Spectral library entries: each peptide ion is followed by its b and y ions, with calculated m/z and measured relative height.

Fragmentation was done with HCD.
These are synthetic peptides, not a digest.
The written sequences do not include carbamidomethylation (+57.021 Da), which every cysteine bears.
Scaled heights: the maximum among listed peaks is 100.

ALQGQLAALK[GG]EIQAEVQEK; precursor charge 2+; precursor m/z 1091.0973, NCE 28
185.128 <9> <b2>
276.155 <16> <y2>
313.187 <22> <b3>
370.208 <25> <b4>
404.214 <50> <y3>
498.267 <47> <b5>
503.282 <51> <y4>
611.351 <61> <b6>
632.325 <36> <y5>
682.388 <58> <b7>
703.362 <61> <y6>
753.425 <51> <b8>
831.421 <64> <y7>
842.467 <8> <y14²⁺>
866.509 <49> <b9>
935.007 <38> <y16²⁺>
944.505 <51> <y8>
999.037 <29> <y17²⁺>
1018.045 <8> <b18²⁺>
1055.579 <9> <y18²⁺>
1073.547 <96> <y9>
1108.647 <31> <b10>
1237.690 <18> <b11>
1315.685 <91> <y10>
1350.774 <21> <b12>
1428.769 <72> <y11>
1478.833 <11> <b13>
1499.806 <100> <y12>
1549.870 <11> <b14>
1570.844 <76> <y13>
1678.912 <7> <b15>
1683.928 <30> <y14>
1777.981 <7> <b16>
1869.008 <11> <y16>

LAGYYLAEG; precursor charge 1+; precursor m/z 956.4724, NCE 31
185.128 <37> <b2>
205.082 <11> <y2>
242.150 <62> <b3>
276.119 <21> <y3>
389.203 <9> <y4>
405.213 <91> <b4>
552.266 <8> <y5>
568.277 <100> <b5>
681.361 <17> <b6>
752.398 <6> <b7>
881.440 <2> <b8>

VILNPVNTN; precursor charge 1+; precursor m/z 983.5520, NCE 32
213.160 <41> <b2>
326.244 <13> <b3>
348.151 <24> <y3>
440.287 <24> <b4>
537.340 <20> <b5>
544.273 <100> <y5>
636.408 <11> <b6>
658.315 <13> <y6>

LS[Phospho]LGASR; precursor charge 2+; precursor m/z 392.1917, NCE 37
175.119 <37> <y1>
262.151 <10> <y2>
281.090 <3> <b2>
333.188 <11> <y3>
390.210 <100> <y4>
503.294 <29> <y5>

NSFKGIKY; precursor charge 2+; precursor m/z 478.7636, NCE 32
182.081 <100> <y1>
202.082 <47> <b2>
310.176 <85> <y2>
349.151 <31> <b3>
378.226 <9> <y6²⁺>
388.227 <6> <b7²⁺>
421.742 <45> <y7²⁺>
423.260 <5> <y3>
477.246 <12> <b4>
480.282 <44> <y4>
534.267 <47> <b5>
608.377 <59> <y5>
647.351 <54> <b6>
755.445 <53> <y6>
775.446 <13> <b7>
842.477 <34> <y7>

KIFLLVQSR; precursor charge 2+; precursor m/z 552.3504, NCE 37
175.119 <8> <y1>
242.186 <5> <b2>
262.151 <3> <y2>
390.210 <5> <y3>
489.278 <18> <y4>
602.362 <29> <y5>
715.446 <29> <y6>
862.515 <100> <y7>
975.599 <28> <y8>

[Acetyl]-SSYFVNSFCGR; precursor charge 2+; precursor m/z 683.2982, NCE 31
175.119 <17> <y1>
217.082 <3> <b2>
232.140 <11> <y2>
380.145 <75> <b3>
392.171 <15> <y3>
527.214 <35> <b4>
539.240 <18> <y4>
626.271 <32> <y5>
740.314 <100> <y6>
839.383 <85> <y7>
986.451 <55> <y8>

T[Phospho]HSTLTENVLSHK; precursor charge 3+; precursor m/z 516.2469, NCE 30
147.113 <20> <y1>
242.648 <5> <y4²⁺>
284.172 <18> <y2>
292.182 <8> <y5²⁺>
319.080 <4> <b2>
349.203 <19> <y6²⁺>
371.204 <36> <y3>
413.725 <7> <y7²⁺>
464.248 <11> <y8²⁺>
484.288 <100> <y4>
583.356 <38> <y5>
614.830 <13> <y11²⁺>
620.244 <10> <b5>
683.360 <6> <y12²⁺>
697.399 <47> <y6>
721.292 <4> <b6>
826.442 <17> <y7>
850.334 <7> <b7>
927.489 <9> <y8>
964.377 <9> <b8>

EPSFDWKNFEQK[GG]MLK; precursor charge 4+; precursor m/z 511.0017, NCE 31
147.113 <44> <y1>
260.197 <31> <y2>
317.191 <3> <y4²⁺>
381.221 <3> <y5²⁺>
391.237 <30> <y3>
445.742 <2> <y6²⁺>
489.259 <10> <y10³⁺>
519.276 <8> <y7²⁺>
527.601 <6> <y11³⁺>
576.297 <6> <y8²⁺>
576.624 <10> <y12³⁺>
605.635 <9> <y13³⁺>
633.375 <34> <y4>
637.986 <11> <y14³⁺>
640.345 <36> <y9²⁺>
733.385 <44> <y10²⁺>
761.434 <29> <y5>
790.898 <100> <y11²⁺>
864.432 <10> <y12²⁺>
890.476 <12> <y6>
1037.545 <10> <y7>
1151.588 <9> <y8>